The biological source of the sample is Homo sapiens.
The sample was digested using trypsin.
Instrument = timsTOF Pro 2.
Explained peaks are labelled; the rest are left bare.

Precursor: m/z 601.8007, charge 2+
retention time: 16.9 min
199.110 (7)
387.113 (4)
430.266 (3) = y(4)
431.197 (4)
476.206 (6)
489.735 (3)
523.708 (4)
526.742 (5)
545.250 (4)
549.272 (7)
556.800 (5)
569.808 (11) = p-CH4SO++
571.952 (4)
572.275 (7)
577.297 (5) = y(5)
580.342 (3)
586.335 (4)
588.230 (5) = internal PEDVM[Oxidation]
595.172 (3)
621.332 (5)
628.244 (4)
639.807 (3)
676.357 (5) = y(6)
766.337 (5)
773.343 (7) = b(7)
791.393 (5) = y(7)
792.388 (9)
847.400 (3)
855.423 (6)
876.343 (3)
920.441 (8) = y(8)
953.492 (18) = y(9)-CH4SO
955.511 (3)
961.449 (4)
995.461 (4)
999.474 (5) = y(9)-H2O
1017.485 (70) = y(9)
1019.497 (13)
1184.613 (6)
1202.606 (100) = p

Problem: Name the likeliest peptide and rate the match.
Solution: GKPEDVM[Oxidation]PSVK - 99%